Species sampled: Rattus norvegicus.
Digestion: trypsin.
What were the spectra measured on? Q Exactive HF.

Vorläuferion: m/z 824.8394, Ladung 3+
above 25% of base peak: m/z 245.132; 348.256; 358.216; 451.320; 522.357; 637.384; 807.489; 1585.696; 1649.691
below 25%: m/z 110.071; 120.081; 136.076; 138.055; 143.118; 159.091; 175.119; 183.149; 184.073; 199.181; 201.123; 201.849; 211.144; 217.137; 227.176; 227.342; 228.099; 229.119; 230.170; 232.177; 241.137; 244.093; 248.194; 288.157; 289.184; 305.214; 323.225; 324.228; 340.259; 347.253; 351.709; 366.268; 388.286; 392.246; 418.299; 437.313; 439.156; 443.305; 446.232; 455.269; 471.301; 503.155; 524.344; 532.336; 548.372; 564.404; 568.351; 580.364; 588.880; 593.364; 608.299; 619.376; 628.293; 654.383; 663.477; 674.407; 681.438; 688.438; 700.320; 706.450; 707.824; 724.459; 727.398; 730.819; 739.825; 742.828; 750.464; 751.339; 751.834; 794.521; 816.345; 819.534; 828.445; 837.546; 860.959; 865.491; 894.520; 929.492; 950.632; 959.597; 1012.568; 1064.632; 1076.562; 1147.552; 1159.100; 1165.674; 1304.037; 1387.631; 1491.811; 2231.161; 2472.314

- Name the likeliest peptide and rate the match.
  MLILPLIISSLITGLSGLDAK[TMTpro] 99%

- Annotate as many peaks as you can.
    451.320 y_1
  637.384 y_3
  522.357 y_2
  245.132 b_2
  358.216 b_3
  807.489 y_5
  894.520 y_6
  217.137 a_2
  794.521 b_7
  681.438 b_6
  324.228 int. ILP
  1064.632 y_8
  1165.674 y_9
  305.214 whole tag
  437.313 int. LILP
  568.351 b_5
  750.464 y_4
  471.301 b_4
  443.305 a_4
  524.344 int. PLIIS
  340.259 int. LIL
  619.376 y_3-H2O
  288.157 int. ISS

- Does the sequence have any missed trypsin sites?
  No.

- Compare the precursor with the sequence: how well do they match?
  The calculated value is m/z 824.8397, and the resulting error is -0.4 ppm.

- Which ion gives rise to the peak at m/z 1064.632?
  For m/z 1064.632, the assignment is y_8: the last 8 residues (GLSGLDAK), charge 1+.

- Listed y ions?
  y1, y2, y3, y4, y5, y6, y8 and y9.